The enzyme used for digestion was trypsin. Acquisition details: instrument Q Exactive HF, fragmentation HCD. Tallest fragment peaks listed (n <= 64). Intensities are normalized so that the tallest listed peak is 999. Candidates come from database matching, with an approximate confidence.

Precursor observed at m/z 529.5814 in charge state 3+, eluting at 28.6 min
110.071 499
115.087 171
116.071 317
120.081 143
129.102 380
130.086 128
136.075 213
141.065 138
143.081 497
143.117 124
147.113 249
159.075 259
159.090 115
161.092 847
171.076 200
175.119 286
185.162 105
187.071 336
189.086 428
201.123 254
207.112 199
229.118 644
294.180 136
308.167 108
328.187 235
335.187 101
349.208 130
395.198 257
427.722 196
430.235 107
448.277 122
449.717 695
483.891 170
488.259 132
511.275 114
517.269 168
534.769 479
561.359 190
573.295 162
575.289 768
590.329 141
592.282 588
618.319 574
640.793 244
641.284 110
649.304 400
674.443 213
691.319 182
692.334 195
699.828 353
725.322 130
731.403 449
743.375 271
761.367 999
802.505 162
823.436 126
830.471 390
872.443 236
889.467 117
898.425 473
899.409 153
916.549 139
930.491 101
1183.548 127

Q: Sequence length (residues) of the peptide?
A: Length: 14 residues.

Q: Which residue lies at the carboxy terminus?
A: Arginine, i.e. R.

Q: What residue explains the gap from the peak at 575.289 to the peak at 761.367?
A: The gap comes to 186.078. The residue that fits is tryptophan (W), residue mass 186.079.

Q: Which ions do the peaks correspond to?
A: y1 (175.119); y4 (488.259); y5 (575.289); y6 (761.367); y7 (898.425); y7²⁺ (449.717); y9²⁺ (534.769); y10 (1183.548); y10²⁺ (592.282); y11²⁺ (649.304); y12²⁺ (699.828); b2 (189.086); y11-NH3²⁺ (640.793); y12-NH3²⁺ (691.319); b2-H2O (171.076); a2 (161.092); imm H (110.071); imm W (159.090)

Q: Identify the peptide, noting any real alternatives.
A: TSTNN[+0.9840]GIHWSNAQR, firm, 98%